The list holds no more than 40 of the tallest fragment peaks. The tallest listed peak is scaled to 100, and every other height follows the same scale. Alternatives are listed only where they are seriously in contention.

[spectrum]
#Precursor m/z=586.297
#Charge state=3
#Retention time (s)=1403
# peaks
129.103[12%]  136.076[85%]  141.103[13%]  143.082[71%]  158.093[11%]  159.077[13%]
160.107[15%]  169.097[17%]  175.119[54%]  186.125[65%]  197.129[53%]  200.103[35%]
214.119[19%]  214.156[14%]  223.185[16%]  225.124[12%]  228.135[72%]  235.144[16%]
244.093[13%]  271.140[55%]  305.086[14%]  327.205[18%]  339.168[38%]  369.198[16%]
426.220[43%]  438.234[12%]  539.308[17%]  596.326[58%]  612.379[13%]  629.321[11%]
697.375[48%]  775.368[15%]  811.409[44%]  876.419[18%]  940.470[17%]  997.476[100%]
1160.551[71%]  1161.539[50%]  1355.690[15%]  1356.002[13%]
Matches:
  AAQLNVYGENTGLGH[+57.0215]R [fairly high]
Modified residues: carbamidomethylation on H15
Bond coverage: 12 of 15
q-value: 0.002
Protein: Uncharacterized protein (SMACR_09109, A0A8S8ZIB2)
Species: Sordaria macrospora
Order taken from the database: L4-V6
Ions assigned: [(136.076, "imm Y"), (143.082, "b2"), (158.093, "y1-NH3"), (159.077, "internal TG"), (175.119, "y1"), (186.125, "internal NV-CO"), (200.103, "internal AQ"), (214.119, "internal NV"), (228.135, "internal LN"), (244.093, "internal EN"), (271.140, "b3"), (327.205, "internal LNV"), (369.198, "y2"), (426.220, "y3"), (539.308, "y4"), (596.326, "y5"), (697.375, "y6"), (811.409, "y7"), (940.470, "y8"), (997.476, "y9"), (1160.551, "y10"), (1161.539, "b11")]

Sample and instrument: The sample comes from Sordaria macrospora. Sample conditions: genotype: wild type; medium: SWG medium. The peptides result from digestion with trypsin. Run on Q Exactive HF, fragmented with HCD.